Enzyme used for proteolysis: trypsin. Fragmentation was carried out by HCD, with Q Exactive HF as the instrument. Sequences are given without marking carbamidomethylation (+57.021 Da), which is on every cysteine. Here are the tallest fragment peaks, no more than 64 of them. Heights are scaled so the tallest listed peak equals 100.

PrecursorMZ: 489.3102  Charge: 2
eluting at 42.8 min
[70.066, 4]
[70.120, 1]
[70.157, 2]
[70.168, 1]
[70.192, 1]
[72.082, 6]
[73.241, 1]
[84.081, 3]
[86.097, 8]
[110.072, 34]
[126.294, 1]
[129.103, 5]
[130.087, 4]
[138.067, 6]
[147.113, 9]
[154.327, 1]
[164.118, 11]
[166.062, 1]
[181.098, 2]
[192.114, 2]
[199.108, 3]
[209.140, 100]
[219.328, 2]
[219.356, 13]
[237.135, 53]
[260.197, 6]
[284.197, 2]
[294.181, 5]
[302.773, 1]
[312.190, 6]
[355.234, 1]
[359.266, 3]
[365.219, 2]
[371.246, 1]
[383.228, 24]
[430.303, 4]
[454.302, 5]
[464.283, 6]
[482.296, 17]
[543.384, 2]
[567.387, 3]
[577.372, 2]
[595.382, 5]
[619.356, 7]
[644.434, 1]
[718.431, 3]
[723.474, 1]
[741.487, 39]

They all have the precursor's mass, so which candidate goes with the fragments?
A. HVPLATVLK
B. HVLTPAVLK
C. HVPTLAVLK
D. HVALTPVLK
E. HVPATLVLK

Selected: C, HVPTLAVLK.

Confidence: 0.99
Fragment annotation:
P immonium 70.066
V immonium 72.082
K-NH3 immonium 84.081
L/I immonium 86.097
H immonium 110.072
y1-H2O 129.103
y1-NH3 130.087
y1 147.113
int(PT-H2O) 181.098
int(PT) 199.108
a2 209.140
b2 237.135
y2 260.197
int(LAV) 284.197
int(PTL-H2O) 294.181
int(PTL) 312.190
y3 359.266
y7++ 371.246
int(PTLA) 383.228
y4 430.303
int(PTLAV) 482.296
y5 543.384
int(PTLAVL) 595.382
b6 619.356
y6 644.434
b7 718.431
y7-H2O 723.474
y7 741.487